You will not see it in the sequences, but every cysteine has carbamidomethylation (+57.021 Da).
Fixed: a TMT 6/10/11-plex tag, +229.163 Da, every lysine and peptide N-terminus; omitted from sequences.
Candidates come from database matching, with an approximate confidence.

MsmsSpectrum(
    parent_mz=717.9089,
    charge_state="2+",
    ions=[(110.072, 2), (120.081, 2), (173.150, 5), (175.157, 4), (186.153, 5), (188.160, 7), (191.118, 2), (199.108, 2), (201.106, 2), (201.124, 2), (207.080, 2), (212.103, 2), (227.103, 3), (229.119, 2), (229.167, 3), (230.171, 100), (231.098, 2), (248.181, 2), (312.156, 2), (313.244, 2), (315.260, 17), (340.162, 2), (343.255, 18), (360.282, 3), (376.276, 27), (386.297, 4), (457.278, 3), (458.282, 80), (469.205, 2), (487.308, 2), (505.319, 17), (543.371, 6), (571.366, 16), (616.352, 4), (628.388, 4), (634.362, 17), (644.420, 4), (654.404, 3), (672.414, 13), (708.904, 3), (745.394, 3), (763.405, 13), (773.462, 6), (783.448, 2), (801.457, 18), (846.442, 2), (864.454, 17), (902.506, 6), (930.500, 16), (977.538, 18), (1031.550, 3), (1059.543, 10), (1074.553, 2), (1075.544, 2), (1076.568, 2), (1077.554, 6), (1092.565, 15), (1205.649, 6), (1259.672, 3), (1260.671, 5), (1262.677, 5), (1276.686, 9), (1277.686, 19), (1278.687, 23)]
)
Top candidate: LN[+0.9840]LTEEEK - near certain, 99%
Elemental formula: C57[13C]8H109N11[15N]2O22
Theoretical neutral mass: 1433.8019 Da
Precursor mass error: +0.9 ppm
Residues the ladder does not order: none
What each peak is: int. N[+0.9840]L-CO = 201.124; int. N[+0.9840]L = 229.119; cleaved tag = 230.171; int. TE = 231.098; a1 = 315.260; b1 = 343.255; y1 = 376.276; b2 = 458.282; y2-H2O = 487.308; y2 = 505.319; a3 = 543.371; b3 = 571.366; y3-H2O = 616.352; y3 = 634.362; a4 = 644.420; b4-H2O = 654.404; b4 = 672.414; p-H2O^2+ = 708.904; y4-H2O = 745.394; y4 = 763.405; a5 = 773.462; b5-H2O = 783.448; b5 = 801.457; y5-H2O = 846.442; y5 = 864.454; a6 = 902.506; b6 = 930.500; y6 = 977.538; a7 = 1031.550; b7 = 1059.543; y7-H2O = 1074.553; y7-NH3 = 1075.544; y7 = 1092.565

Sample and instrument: Sample organism: Mus musculus. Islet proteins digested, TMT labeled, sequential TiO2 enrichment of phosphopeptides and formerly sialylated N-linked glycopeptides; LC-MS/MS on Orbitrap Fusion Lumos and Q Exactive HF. Sample conditions: strain: C57BL/6J; material: pancreatic islets.